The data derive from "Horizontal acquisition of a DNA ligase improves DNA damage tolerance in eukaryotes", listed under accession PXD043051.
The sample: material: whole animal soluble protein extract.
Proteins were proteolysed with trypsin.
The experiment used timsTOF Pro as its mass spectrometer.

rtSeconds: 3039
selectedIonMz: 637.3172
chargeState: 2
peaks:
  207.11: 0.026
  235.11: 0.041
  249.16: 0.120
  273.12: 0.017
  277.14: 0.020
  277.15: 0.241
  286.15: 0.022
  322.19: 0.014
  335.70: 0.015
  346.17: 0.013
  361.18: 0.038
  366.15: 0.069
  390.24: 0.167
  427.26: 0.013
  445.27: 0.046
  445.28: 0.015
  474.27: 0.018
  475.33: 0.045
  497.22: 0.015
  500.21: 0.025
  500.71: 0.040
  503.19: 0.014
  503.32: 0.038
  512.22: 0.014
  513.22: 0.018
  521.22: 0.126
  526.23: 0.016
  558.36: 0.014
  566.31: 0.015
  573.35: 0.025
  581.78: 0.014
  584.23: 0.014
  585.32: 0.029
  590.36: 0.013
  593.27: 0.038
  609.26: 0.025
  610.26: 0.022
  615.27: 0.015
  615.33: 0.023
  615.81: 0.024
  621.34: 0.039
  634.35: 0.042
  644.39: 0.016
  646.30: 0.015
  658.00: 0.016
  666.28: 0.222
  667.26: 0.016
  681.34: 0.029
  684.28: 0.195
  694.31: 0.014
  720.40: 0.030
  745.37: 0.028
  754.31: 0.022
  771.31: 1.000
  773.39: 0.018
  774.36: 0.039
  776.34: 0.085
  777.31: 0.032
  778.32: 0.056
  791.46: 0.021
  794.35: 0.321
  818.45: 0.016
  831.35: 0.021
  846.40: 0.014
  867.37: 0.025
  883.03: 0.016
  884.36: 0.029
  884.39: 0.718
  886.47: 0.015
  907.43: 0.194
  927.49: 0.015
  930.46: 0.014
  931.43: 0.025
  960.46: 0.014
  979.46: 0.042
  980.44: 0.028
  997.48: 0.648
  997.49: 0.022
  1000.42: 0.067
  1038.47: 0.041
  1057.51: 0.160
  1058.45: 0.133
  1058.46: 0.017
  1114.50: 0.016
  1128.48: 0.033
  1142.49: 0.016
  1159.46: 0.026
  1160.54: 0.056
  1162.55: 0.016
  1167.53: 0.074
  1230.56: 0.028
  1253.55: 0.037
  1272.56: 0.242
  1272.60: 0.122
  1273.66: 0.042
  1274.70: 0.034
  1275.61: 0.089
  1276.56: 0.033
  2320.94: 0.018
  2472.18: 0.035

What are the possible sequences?
LYLISYC(+57.02)GER
Certainty: 99%
Alternative assignments: none close

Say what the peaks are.
771.31 y6
884.39 y7
997.48 y8
277.15 b2
684.28 y5
390.24 b3
521.22 y4
249.16 a2
1160.54 y9
475.33 a4
979.46 y8-H2O
503.32 b4
361.18 y3
867.37 y7-NH3
286.15 y2-H2O
667.26 y5-NH3
590.36 b5
Probable co-eluting peptide: SFMIQGGDFDR (2+, m/z 636.79): b2 235.11, b3 366.15, y5 609.26, y6 666.28, y7 794.35, y8 907.43, y9 1038.47